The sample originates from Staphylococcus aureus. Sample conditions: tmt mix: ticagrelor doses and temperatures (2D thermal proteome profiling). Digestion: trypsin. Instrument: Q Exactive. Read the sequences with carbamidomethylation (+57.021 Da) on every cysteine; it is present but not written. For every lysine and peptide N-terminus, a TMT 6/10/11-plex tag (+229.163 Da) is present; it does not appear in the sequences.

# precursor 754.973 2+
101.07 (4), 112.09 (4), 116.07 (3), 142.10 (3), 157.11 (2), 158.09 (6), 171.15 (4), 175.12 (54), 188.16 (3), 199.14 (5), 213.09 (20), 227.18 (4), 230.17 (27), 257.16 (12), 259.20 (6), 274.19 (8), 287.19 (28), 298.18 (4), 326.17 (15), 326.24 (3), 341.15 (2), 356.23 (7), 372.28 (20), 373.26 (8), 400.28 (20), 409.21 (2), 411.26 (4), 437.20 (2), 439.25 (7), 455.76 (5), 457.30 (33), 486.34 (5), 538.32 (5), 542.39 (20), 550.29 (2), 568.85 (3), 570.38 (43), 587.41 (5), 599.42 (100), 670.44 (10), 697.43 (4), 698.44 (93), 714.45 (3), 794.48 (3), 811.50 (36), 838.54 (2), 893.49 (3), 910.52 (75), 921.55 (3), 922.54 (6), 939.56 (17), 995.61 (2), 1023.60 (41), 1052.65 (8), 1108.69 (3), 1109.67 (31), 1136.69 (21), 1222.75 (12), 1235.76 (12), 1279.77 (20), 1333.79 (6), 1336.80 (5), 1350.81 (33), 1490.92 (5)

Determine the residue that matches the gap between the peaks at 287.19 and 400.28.
The gap is 113.09, which matches leucine or isoleucine (L/I), residue mass 113.08.

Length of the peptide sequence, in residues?
Number of residues: 12.

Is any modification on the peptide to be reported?
None to report.

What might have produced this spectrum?
1) GLGIQPDLIVVR (0.99)

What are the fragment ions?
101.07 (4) imm. Q, 112.09 (4) imm. R-NH3, 116.07 (3) n/a, 142.10 (3) n/a, 157.11 (2) y1-H2O, 158.09 (6) y1-NH3, 171.15 (4) VV-CO internal, 175.12 (54) y1, 188.16 (3) n/a, 199.14 (5) VV internal, 213.09 (20) PD internal, 227.18 (4) LI internal, 230.17 (27) cleaved tag, 257.16 (12) y2-NH3, 259.20 (6) a1, 274.19 (8) y2, 287.19 (28) b1, 298.18 (4) n/a, 326.17 (15) PDL internal, 326.24 (3) LIV internal, 341.15 (2) QPD internal, 356.23 (7) y3-NH3, 372.28 (20) a2, 373.26 (8) y3, 400.28 (20) b2, 409.21 (2) n/a, 411.26 (4) n/a, 437.20 (2) n/a, 439.25 (7) PDLI internal, 455.76 (5) n/a, 457.30 (33) b3, 486.34 (5) y4, 538.32 (5) PDLIV internal, 542.39 (20) a4, 550.29 (2) n/a, 568.85 (3) n/a, 570.38 (43) b4, 587.41 (5) n/a, 599.42 (100) y5, 670.44 (10) a5, 697.43 (4) y6-NH3, 698.44 (93) b5, 714.45 (3) y6, 794.48 (3) y7-NH3, 811.50 (36) y7, 838.54 (2) n/a, 893.49 (3) b7-NH3, 910.52 (75) b7, 921.55 (3) y8-H2O, 922.54 (6) y8-NH3, 939.56 (17) y8, 995.61 (2) a8, 1023.60 (41) b8, 1052.65 (8) y9, 1108.69 (3) a9, 1109.67 (31) y10, 1136.69 (21) b9, 1222.75 (12) y11, 1235.76 (12) b10, 1279.77 (20) n/a, 1333.79 (6) n/a, 1336.80 (5) n/a, 1350.81 (33) n/a, 1490.92 (5) n/a

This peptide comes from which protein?
CTP synthase (pyrG, P65923), residues 201 to 212.

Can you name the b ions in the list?
b1, b2, b3, b4, b5, b7, b8, b9 and b10.

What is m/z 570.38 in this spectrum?
m/z 570.38: b4, the first 4 residues (GLGI), charge 1+.